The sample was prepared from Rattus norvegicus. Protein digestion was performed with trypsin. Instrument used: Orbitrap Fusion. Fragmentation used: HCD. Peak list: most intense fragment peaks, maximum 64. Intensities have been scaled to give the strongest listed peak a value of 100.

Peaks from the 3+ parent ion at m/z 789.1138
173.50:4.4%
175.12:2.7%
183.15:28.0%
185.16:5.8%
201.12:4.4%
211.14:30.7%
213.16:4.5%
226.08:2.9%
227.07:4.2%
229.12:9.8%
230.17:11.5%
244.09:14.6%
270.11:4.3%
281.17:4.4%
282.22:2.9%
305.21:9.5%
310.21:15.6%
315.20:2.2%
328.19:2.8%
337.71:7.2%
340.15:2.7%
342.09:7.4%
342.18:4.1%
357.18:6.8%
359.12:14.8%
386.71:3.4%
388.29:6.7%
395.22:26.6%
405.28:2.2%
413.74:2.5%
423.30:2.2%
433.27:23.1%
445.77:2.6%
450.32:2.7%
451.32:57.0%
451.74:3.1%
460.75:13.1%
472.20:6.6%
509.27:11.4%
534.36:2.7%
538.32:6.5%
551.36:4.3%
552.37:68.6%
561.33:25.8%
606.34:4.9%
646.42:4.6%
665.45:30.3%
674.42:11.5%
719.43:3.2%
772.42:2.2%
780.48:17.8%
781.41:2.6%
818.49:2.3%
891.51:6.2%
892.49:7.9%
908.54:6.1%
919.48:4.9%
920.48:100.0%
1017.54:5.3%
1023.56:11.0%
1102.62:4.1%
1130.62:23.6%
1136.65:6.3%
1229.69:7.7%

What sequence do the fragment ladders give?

The neutral mass is 2364.320 Da for the 3+ precursor at m/z 789.1138.

We read the y series from the C-terminus, starting from water plus a proton (19.018):
y1 451.32: +432.30 = K(+304.21)
y2 552.37: +101.05 = T
y3 665.45: +113.08 = L/I
y4 780.48: +115.03 = D
y5 908.54: +128.06 = Q
y6 1023.56: +115.02 = D
y7 1136.65: +113.09 = L/I
The last y ion falls 1228.68 short of MH+, which corresponds to an unassigned stretch

Here is the b series, read from the N-terminus and starting from a proton (1.007):
b1 433.27: +432.26 = Q with the terminal +304.21
b2 561.33: +128.06 = Q
b3 674.42: +113.09 = L/I
b5 920.48: +246.06 = possibly D + M (order not shown)
b6 1017.54: +97.06 = P
b7 1130.62: +113.08 = L/I
b8 1229.69: +99.07 = V

The steps fix [TMTpro]-QQL<246.06>PLVLDQDLTK[TMTpro], where a mass stands for residues that they leave open. I and L are not distinguished.

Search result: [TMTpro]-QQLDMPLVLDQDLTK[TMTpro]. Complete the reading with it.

246.06: DM, 246.067 by calculation
The peptide's calculated mass is 2364.322 Da.

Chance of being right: 99%
Annotation: 920.48: b5, 552.37: y2, 451.32: y1, 211.14: internal PL, 665.45: y3, 183.15: internal PL-CO, 561.33: b2, 1130.62: b7, 433.27: b1, 780.48: y4, 310.21: internal PLV, 359.12: internal DQD, 244.09: internal DQ, 674.42: b3, 1023.56: y6, 229.12: internal LD, 305.21: whole tag, 892.49: a5, 1229.69: b8, 357.18: internal QLD, 472.20: internal LDQD, 538.32: internal PLVLD, 1136.65: y7, 891.51: y5-NH3, 908.54: y5, 185.16: internal LV-CO, 1017.54: b6, 646.42: a3, 213.16: internal LV, 201.12: internal LD-CO, 342.18: internal MPL, 1102.62: a7, 328.19: internal VLD, 534.36: y2-H2O, 445.77: y5-H2O^2+, 423.30: internal PLVL, 405.28: a1, 772.42: b4-NH3